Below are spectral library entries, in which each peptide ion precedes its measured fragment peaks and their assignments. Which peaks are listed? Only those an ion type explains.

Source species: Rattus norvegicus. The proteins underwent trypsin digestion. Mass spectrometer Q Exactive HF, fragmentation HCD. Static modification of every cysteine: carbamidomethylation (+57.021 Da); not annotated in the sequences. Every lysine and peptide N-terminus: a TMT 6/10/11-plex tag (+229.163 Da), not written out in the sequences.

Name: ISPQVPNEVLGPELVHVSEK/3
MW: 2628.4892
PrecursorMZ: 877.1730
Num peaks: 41
110.072 236 immonium H
212.103 97 int. PN
227.103 87 int. PE
230.171 290 whole tag
237.136 82 int. VH
284.124 99 int. GPE
313.150 58 int. SPQ
315.262 60 a1
340.187 72 int. PEL
341.146 360 int. PNE
343.255 150 b1
376.276 298 y1
397.209 76 int. LGPE
412.218 61 int. SPQV
414.744 255 y5++
430.287 195 b2
440.215 149 int. VPNE
505.323 85 y2
553.301 58 int. PNEVL
592.352 577 y3
633.868 210 y9++
655.401 202 b4
662.380 203 y10++
691.421 378 y4
718.921 128 y11++
726.474 125 a5
754.468 999 b5
828.480 570 y5
927.550 175 y6
938.525 140 y15++
970.051 131 b16++
1019.590 69 b17++
1040.629 60 y7
1094.607 156 b8
1100.618 57 y18++
1193.675 229 b9
1266.720 147 y9
1306.760 202 b10
1323.748 246 y10
1363.789 135 b11
1436.843 116 y11
Confidence: near certain, 99%

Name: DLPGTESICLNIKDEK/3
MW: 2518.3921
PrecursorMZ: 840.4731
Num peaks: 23
133.043 119 immonium C(cam)
230.171 999 whole tag
345.197 717 b1
376.276 477 y1
430.288 309 a2
458.282 940 b2
505.319 549 y2
545.846 109 y5++
594.358 97 y6-NH3++
602.874 118 y6++
620.348 184 y3
739.435 153 y8++
834.465 394 precursor-H2O+++
929.479 143 b7
950.537 123 b13++
977.614 185 y4
983.046 112 y13++
1008.051 372 b14++
1031.570 852 y14++
1042.576 140 b8
1072.578 97 b15++
1088.111 165 y15++
1088.615 240 y15++ iso1
Confidence: near certain, 99%

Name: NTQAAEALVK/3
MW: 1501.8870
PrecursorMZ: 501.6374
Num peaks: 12
102.056 273 immonium E
230.171 745 whole tag
376.276 999 y1
430.283 107 y6++
475.345 562 y2
573.322 200 b3
588.432 163 y3
644.358 318 b4
659.470 128 y4
715.398 131 b5
844.438 201 b6
915.481 132 b7
Confidence: near certain, 99%

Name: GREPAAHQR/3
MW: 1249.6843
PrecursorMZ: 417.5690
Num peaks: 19
101.071 69 immonium Q
102.056 102 immonium E
110.072 999 immonium H
112.088 226 immonium R-NH3
158.093 136 y1-NH3
175.119 744 y1
222.151 70 b2++
230.171 167 whole tag
256.141 56 y4++
286.671 63 b3++
303.179 43 y2
340.186 57 y6++
411.891 91 precursor-NH3+++
440.237 99 y3
474.766 96 b7++
511.275 101 y4
555.312 91 b3-NH3
582.310 53 y5
679.361 199 y6
Confidence: near certain, 99%